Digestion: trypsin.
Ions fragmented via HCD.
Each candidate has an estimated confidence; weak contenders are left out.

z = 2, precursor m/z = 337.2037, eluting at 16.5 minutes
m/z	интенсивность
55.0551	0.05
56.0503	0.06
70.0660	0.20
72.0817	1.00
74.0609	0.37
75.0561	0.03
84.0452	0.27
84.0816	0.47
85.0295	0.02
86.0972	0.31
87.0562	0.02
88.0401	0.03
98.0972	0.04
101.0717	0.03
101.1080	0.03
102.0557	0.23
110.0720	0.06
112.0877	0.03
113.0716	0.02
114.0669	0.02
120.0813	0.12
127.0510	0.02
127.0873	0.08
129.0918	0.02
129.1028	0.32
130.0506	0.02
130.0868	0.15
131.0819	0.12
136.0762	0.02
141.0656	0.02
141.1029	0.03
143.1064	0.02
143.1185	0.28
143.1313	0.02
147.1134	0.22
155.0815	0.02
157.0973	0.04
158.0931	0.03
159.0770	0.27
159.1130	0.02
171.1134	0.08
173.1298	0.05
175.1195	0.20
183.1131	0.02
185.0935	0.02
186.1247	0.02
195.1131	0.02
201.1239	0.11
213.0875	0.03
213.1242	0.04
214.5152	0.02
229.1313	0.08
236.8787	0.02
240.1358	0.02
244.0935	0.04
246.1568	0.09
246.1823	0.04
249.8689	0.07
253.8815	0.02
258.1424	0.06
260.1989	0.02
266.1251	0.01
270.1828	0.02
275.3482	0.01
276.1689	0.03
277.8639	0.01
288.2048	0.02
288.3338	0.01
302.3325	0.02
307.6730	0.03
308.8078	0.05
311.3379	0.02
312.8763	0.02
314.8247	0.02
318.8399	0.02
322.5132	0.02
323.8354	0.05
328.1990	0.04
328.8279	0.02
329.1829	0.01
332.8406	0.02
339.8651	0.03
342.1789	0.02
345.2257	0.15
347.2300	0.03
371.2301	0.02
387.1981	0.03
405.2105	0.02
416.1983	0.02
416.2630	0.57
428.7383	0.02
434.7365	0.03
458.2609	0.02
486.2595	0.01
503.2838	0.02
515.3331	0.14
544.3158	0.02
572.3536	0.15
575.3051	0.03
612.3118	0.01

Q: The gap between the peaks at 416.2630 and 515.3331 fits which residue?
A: The residue matching the gap of 99.0701 is valine (V), residue mass 99.0684.

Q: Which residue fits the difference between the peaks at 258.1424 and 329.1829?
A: A difference of 71.0405 is observed; it matches alanine (A), residue mass 71.0371.

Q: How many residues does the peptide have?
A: The peptide is 7 residues long.

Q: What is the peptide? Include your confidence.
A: TGVAVAR
Probability: 98%

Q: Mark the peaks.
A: imm. V at 72.0817 | a1 at 74.0609 | imm. R-NH3 at 112.0877 | internal GV-CO at 129.1028 | a2 at 131.0819 | b2-H2O at 141.0656 | internal VA-CO at 143.1185 | internal GV at 157.0973 | y1-NH3 at 158.0931 | b2 at 159.0770 | internal VA at 171.1134 | y1 at 175.1195 | y2-NH3 at 229.1313 | b3-H2O at 240.1358 | y2 at 246.1568 | b3 at 258.1424 | internal VAV at 270.1828 | prec-H2O++ at 328.1990 | b4 at 329.1829 | y3 at 345.2257 | y4 at 416.2630 | y5 at 515.3331 | y6 at 572.3536

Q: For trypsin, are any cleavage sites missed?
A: Zero.